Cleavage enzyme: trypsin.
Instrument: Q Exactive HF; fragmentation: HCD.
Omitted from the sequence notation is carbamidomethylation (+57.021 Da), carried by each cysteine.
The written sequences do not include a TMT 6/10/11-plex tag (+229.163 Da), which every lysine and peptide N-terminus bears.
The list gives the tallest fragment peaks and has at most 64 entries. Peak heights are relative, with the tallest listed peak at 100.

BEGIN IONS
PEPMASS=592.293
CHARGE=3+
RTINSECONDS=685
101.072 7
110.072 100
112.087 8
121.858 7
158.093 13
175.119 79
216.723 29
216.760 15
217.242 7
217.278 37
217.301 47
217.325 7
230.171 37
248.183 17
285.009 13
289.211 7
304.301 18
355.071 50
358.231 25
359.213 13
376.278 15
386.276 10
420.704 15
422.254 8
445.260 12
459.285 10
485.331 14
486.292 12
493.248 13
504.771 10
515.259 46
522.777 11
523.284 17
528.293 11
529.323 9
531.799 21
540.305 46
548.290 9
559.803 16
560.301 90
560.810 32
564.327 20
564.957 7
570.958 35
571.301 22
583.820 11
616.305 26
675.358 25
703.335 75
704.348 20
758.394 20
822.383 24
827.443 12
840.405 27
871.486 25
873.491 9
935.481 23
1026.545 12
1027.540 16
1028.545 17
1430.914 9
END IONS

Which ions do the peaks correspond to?
175.119 [y1], 515.259 [y5], 616.305 [y6], 703.335 [y7], 840.405 [y8], 420.704 [y8²⁺], 445.260 [b2], 675.358 [b4], 822.383 [b5], 935.481 [b6], 158.093 [y1-NH3], 528.293 [b3-H2O], 758.394 [b5-CH4SO], 289.211 [a1], 570.958 [p-CH4SO³⁺], 101.072 [Q immonium], 110.072 [H immonium], 112.087 [R-NH3 immonium], 230.171 [tag ion]

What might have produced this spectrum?
SQTEM(ox)LHSTPAGDR, 98%